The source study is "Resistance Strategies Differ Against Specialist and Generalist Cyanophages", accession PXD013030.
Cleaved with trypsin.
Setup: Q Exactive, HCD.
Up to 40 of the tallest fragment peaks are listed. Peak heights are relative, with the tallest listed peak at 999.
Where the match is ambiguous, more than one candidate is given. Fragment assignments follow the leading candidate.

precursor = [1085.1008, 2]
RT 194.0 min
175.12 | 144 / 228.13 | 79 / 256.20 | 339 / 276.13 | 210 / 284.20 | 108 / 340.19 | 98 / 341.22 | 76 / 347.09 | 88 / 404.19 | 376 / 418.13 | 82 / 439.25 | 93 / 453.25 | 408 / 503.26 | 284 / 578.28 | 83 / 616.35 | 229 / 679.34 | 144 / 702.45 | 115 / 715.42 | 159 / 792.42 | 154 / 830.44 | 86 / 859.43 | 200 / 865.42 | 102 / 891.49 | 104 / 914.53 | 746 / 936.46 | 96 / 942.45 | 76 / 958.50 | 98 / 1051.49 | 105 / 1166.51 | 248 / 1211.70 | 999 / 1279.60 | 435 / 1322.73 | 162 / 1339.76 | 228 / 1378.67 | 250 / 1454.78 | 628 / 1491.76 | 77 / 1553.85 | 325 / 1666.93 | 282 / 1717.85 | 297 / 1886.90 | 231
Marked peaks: {"175.12": "y1", "228.13": "internal-QV", "276.13": "b2", "341.22": "internal-QVL", "404.19": "b3", "503.26": "b4", "616.35": "b5", "702.45": "y6", "715.42": "b6", "830.44": "b7", "914.53": "y8", "958.50": "b8", "1211.70": "y11", "1322.73": "y12-NH3", "1339.76": "y12", "1454.78": "y13", "1553.85": "y14", "1666.93": "y15"}
Peptide call: FQQVLVDQPTVPDTISILR
Confidence: secure
PTMs: none; Elemental formula: C98H161N25O30; Monoisotopic mass: 2168.1841 Da; Error: +1.3 ppm; Matched intensity: 58%; Backbone bonds with an ion: 10 of 18; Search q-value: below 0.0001; Precursor neutral mass: 2168.187 Da